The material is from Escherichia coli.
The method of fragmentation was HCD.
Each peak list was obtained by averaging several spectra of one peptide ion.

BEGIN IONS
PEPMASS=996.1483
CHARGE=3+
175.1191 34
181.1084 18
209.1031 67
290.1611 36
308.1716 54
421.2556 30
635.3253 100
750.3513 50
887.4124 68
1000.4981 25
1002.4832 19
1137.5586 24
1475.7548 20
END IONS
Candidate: HAVIHNQSN[+0.9840]GSTYTPLQHIHN[+0.9840]GQGAFR
Estimated confidence: 80%
Other possibilities: HAVIHN[+0.9840]QSNGSTYTPLQHIHN[+0.9840]GQGAFR - 5%
Same sequence; the site is what is uncertain.
Annotation (best match): 635.33 is y6 | 887.41 is y8 | 209.10 is b2 | 308.17 is b3 | 750.35 is y7 | 290.16 is b3-H2O | 175.12 is y1 | 421.26 is b4 | 1000.50 is y9 | 1137.56 is y10 | 1475.75 is y13 | 1002.48 is b9 | 181.11 is a2